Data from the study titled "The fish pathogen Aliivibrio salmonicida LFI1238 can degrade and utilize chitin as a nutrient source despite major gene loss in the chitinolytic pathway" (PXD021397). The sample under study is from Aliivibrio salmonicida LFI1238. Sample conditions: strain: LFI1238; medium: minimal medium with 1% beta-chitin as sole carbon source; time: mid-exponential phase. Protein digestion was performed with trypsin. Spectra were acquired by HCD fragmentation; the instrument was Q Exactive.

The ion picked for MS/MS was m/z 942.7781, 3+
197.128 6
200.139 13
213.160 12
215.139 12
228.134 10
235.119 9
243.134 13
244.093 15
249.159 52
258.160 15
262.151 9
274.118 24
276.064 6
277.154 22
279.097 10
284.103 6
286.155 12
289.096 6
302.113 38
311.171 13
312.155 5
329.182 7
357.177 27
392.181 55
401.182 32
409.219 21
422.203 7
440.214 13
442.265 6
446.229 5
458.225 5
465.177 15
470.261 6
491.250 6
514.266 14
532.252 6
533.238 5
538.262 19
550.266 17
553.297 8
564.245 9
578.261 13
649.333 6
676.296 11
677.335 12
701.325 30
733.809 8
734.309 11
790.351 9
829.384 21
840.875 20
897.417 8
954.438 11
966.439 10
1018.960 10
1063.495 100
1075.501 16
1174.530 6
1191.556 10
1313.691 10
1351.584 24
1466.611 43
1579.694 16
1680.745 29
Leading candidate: LYDWVLENITIDC(+57.02)QPHQYEFSR
Probability correct: 99%
Could also be: -
Modified residues: carbamidomethylation on C13
Calculated monoisotopic mass: 2825.3119 Da
Precursor mass error: +0.2 ppm
Share of listed intensity explained: 94%
Bonds covered: 19 of 21
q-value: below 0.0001
Protein match: Glutamine--tRNA ligase (glnS, B6EHL7)
Organism: Aliivibrio salmonicida
Measured neutral mass: 2825.312 Da
Marked peaks:
197.128 6 internal IT-H2O
200.139 13 internal NI-CO
213.160 12 internal VL
215.139 12 internal IT
228.134 10 internal NI
235.119 9 internal PH
243.134 13 internal LE
244.093 15 internal EN
249.159 52 a2
258.160 15 internal WV-CO
262.151 9 y2
274.118 24 internal DW-CO
276.064 6 internal DC(+57.02)
277.154 22 b2
279.097 10 internal YD
284.103 6 ?
286.155 12 internal WV
289.096 6 internal C(+57.02)Q
302.113 38 internal DW
311.171 13 internal NIT-H2O
312.155 5 ?
329.182 7 internal NIT
357.177 27 internal LEN
392.181 55 b3
401.182 32 internal DWV
409.219 21 y3
422.203 7 ?
440.214 13 ?
442.265 6 internal NITI
446.229 5 ?
458.225 5 internal ENIT
465.177 15 internal YDW
470.261 6 internal LENI
491.250 6 ?
514.266 14 internal DWVL
532.252 6 y8^2
533.238 5 ?
538.262 19 y4
550.266 17 a4
553.297 8 ?
564.245 9 internal YDWV
578.261 13 b4
649.333 6 a5
676.296 11 y10^2
677.335 12 b5
701.325 30 y5
733.809 8 y11^2
734.309 11 y11^2 iso1
790.351 9 y12^2
829.384 21 y6
840.875 20 y13^2
897.417 8 y14^2
954.438 11 y15^2
966.439 10 y7
1018.960 10 y16^2
1063.495 100 y8
1075.501 16 y17^2
1174.530 6 y9-NH3
1191.556 10 y9
1313.691 10 ?
1351.584 24 y10
1466.611 43 y11
1579.694 16 y12
1680.745 29 y13